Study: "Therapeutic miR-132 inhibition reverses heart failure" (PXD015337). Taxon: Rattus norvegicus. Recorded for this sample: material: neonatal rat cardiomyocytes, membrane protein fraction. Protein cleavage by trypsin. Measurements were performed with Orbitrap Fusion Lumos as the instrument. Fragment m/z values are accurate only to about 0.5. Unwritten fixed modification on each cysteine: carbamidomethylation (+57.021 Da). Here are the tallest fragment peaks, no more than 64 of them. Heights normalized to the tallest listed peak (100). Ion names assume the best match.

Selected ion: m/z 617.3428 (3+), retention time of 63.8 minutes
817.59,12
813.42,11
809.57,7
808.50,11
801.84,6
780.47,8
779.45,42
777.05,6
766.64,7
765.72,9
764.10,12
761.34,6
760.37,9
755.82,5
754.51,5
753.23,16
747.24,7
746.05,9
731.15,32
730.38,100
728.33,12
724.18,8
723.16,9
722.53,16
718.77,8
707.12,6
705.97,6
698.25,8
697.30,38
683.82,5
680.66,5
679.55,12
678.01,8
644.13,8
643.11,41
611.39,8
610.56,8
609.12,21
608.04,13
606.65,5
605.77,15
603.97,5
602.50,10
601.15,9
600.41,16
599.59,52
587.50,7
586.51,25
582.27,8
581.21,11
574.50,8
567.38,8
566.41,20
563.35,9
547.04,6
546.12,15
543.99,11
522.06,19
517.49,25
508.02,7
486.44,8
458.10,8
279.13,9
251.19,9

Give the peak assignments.
- 566.41: y4
- 679.55: y5
- 808.50: y6
- 546.12: y10++
- 707.12: y14++
- 760.37: b8
- 817.59: b9
- 458.10: b10++
- 486.44: b11++
- 522.06: b12++
- 586.51: b13++
- 643.11: b14++
- 517.49: y9++ or b5-H2O
- 567.38: y4 isotope
- 680.66: y5 isotope
- 809.57: y6 isotope

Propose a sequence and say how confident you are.
RPLAPPGAGPGAELPFFR
Match confidence: 99%

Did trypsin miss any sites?
There are none.

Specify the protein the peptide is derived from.
Prolyl 3-hydroxylase 2 (P3h2, Q4KLM6), residues 90 to 107.

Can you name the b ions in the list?
b8, b9, b10, b11, b12, b13 and b14.